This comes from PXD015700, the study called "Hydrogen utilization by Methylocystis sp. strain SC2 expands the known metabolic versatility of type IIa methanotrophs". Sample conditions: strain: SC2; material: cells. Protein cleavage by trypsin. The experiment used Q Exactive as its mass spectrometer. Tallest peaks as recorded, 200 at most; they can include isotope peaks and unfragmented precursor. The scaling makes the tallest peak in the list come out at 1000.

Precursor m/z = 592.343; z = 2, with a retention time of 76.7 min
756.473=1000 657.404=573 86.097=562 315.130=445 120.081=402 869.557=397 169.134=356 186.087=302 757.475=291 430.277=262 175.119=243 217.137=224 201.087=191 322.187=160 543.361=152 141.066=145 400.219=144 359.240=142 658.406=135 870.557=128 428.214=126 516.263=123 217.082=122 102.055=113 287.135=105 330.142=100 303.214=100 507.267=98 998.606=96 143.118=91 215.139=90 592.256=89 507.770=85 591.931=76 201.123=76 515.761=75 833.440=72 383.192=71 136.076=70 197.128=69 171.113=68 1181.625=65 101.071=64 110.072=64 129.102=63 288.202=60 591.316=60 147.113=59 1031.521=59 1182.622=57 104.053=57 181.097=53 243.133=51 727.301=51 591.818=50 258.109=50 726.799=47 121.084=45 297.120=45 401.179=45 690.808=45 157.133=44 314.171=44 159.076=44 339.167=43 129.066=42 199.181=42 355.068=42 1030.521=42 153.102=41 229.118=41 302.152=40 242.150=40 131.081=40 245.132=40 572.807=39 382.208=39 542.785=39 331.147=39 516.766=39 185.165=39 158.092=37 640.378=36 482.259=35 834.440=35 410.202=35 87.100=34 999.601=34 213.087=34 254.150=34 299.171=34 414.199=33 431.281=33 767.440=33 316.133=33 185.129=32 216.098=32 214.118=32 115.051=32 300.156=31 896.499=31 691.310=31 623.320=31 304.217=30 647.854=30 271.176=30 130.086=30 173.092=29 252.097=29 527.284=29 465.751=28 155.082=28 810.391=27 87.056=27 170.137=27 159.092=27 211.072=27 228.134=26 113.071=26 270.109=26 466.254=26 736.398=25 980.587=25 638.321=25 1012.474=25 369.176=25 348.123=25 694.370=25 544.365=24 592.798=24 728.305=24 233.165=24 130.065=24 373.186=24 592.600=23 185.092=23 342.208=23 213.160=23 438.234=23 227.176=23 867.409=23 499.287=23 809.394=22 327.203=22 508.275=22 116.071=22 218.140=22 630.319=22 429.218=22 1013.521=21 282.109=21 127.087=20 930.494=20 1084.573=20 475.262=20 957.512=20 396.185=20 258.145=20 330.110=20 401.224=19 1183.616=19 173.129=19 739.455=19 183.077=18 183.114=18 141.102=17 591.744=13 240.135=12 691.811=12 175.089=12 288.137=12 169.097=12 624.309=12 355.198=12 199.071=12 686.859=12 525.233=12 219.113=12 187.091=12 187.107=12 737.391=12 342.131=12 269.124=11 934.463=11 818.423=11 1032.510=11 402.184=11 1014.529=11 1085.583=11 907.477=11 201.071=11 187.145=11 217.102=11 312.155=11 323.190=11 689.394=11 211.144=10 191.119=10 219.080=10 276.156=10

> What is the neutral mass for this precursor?
1182.671 Da [(m/z − 1.00728) × 2].

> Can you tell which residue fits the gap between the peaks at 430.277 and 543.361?
The two peaks differ by 113.084; this matches leucine or isoleucine (L/I), residue mass 113.084.

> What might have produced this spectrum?
GGAEIVNLAALR
Chance of being right: 0.99

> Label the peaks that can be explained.
y1 = 175.119 | y2 = 288.202 | y3 = 359.240 | y4 = 430.277 | y5 = 543.361 | y6 = 657.404 | y7 = 756.473 | y8 = 869.557 | y9 = 998.606 | b2 = 115.051 | b3 = 186.087 | b4 = 315.130 | b5 = 428.214 | b6 = 527.284 | y2-17 = 271.176 | y6-17 = 640.378 | y9-18 = 980.587 | b4-18 = 297.120 | b5-18 = 410.202 | b7-18 = 623.320 | b8-18 = 736.398 | a2 = 87.056 | a3 = 158.092 | a4 = 287.135 | a5 = 400.219 | a6 = 499.287 | int(GA-28) = 101.071 | int(GA) = 129.066 | int(LA-28) = 157.133 | int(AE-28) = 173.092 | int(AE-18) = 183.077 | int(LA) = 185.129 | int(IV-28) = 185.165 | int(AE) = 201.087 | int(IV) = 213.160 | int(VN) = 214.118 | int(EI-28) = 215.139 | int(NL) = 228.134 | int(EI) = 243.133 | int(GAE) = 258.109 | int(NLA) = 299.171 | int(AEI) = 314.171 | int(IVN) = 327.203 | imm(L/I) = 86.097 | imm(E) = 102.055 | imm(L/I) 13C = 87.100 | b3 13C = 187.091 | a4 13C = 288.137 | b4 13C = 316.133 | a5 13C = 401.224 | b5 13C = 429.218 | y4 13C = 431.281 | y5 13C = 544.365 | y6 13C = 658.406 | y7 13C = 757.475 | y8 13C = 870.557 | y9 13C = 999.601